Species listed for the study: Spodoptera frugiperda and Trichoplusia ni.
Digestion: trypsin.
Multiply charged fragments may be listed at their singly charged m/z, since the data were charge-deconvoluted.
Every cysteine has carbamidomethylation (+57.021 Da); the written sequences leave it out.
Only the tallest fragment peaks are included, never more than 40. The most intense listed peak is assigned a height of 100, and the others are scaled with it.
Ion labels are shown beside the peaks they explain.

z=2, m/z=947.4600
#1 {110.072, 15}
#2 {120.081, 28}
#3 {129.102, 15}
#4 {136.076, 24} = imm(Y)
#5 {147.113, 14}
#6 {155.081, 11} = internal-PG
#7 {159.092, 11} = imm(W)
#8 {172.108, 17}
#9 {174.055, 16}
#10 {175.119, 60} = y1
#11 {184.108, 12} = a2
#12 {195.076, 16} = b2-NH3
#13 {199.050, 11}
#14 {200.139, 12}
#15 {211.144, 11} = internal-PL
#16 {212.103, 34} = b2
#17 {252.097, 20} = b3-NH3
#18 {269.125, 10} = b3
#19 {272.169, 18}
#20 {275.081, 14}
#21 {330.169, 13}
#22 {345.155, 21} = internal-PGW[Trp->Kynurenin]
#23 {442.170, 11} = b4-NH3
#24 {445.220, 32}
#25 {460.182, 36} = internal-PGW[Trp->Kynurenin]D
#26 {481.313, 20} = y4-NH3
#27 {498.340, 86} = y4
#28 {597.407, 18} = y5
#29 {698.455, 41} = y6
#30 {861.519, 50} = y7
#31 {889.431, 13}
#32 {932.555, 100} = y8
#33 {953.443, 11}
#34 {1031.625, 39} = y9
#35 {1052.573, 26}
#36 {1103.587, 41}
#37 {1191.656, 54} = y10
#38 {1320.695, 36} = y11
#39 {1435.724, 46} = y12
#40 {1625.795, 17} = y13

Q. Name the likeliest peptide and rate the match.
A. NPGW[Trp->Kynurenin]DECVAYTVPLIR - high

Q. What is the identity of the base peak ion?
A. m/z 932.555: y8, the last 8 residues (AYTVPLIR), charge 1+.